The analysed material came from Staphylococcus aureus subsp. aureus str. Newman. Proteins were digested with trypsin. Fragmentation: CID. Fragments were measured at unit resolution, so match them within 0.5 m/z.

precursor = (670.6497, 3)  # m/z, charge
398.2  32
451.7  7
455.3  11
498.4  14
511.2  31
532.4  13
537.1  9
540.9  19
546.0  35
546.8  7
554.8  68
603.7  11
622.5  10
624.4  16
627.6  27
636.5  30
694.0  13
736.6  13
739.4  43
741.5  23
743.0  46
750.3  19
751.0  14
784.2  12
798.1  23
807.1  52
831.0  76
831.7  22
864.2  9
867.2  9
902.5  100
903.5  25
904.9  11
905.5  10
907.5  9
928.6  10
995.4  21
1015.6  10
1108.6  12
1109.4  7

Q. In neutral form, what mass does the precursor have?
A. Take the m/z, subtract 1.00728, multiply what remains by 3, and you get 2008.927 Da.

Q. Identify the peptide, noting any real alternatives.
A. SHNYSYDQLYDLINEK[Label:13C(6)15N(2)] - 99%

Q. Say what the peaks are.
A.
902.5,y7
554.8,b9 2+
807.1,b13 2+
739.4,y6
546.0,b9-H2O 2+
398.2,y3
511.2,y4
636.5,b10 2+
903.5,y7 M+1
741.5,b12-H2O 2+
798.1,b13-H2O 2+
995.4,b8
750.3,b12 2+
624.4,y5
498.4,b8 2+
694.0,b11 2+
1108.6,b9
1015.6,y8
928.6,b15 2+
867.2,b7
864.2,b14 2+
451.7,y7 2+
1109.4,b9 M+1

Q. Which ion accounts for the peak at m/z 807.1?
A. m/z 807.1 corresponds to b13 2+, i.e. the first 13 residues (SHNYSYDQLYDLI), charge 2+.